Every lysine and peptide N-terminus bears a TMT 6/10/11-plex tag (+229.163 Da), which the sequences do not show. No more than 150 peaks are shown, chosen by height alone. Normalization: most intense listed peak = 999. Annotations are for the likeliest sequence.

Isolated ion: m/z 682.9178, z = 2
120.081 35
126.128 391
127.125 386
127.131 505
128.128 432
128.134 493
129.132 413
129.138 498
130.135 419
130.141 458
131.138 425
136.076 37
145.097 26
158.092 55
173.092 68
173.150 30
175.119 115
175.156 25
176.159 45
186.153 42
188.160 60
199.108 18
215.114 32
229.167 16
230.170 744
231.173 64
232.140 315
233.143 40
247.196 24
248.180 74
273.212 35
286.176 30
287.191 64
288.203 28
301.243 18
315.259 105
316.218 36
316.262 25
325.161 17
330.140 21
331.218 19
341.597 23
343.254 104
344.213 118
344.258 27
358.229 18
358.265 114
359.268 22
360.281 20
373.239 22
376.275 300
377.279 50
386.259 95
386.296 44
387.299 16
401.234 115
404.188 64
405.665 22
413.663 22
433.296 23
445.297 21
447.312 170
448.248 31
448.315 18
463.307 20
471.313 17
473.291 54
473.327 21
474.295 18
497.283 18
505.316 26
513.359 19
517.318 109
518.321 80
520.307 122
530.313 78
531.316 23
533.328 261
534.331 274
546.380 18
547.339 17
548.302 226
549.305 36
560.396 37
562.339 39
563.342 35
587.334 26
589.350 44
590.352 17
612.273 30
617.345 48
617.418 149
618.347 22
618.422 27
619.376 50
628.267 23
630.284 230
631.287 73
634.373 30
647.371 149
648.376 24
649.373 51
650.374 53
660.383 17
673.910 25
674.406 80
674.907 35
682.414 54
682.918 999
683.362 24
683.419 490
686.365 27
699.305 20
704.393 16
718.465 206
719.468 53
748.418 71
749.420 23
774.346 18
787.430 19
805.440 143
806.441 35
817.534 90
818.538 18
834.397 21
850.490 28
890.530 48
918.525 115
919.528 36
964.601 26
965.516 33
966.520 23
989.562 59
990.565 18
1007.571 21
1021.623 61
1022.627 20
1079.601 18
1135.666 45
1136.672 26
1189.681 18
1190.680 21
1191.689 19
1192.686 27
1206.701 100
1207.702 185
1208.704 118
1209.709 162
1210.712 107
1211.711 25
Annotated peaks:
m/z 120.081: imm F
m/z 126.128: tag reporter
m/z 127.125: tag reporter
m/z 127.131: tag reporter
m/z 128.128: tag reporter
m/z 128.134: tag reporter
m/z 129.132: tag reporter
m/z 129.138: tag reporter
m/z 130.135: tag reporter
m/z 130.141: tag reporter
m/z 131.138: tag reporter
m/z 230.170: intact tag
m/z 231.173: intact tag M+1
m/z 316.218: a1+
m/z 344.213: b1+
m/z 358.265: y1-H2O+
m/z 359.268: y1-H2O+ M+1
m/z 373.239: a2+
m/z 376.275: y1+
m/z 377.279: y1+ M+1
m/z 401.234: b2+
m/z 447.312: y2+
m/z 448.315: y2+ M+1
m/z 520.307: a3+
m/z 548.302: b3+
m/z 549.305: b3+ M+1
m/z 560.396: y3+
m/z 617.418: y4+
m/z 618.422: y4+ M+1
m/z 619.376: a4+
m/z 647.371: b4+
m/z 648.376: b4+ M+1
m/z 673.910: parent-H2O++
m/z 674.406: parent-NH3++
m/z 674.907: parent-NH3++ M+1
m/z 682.918: parent++
m/z 683.419: parent++ M+1
m/z 718.465: y5+
m/z 719.468: y5+ M+1
m/z 748.418: b5+
m/z 749.420: b5+ M+1
m/z 787.430: b6-H2O+
m/z 805.440: b6+
m/z 806.441: b6+ M+1
m/z 817.534: y6+
m/z 818.538: y6+ M+1
m/z 890.530: a7+
m/z 918.525: b7+
m/z 919.528: b7+ M+1
m/z 964.601: y7+
m/z 989.562: b8+
m/z 990.565: b8+ M+1
m/z 1021.623: y8+
m/z 1022.627: y8+ M+1
Interpretation: NGFVTGIAK (99%)
Elemental formula: C57[13C]8H107N13[15N]2O16; Theoretical neutral mass: 1363.8229 Da; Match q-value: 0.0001; Precursor neutral mass: 1363.821 Da; Stretches of unproven order: none

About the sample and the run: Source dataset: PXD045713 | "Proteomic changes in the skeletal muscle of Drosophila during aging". The biological source of the sample is Drosophila melanogaster. Digested with trypsin. Run on Orbitrap Fusion, fragmented with HCD.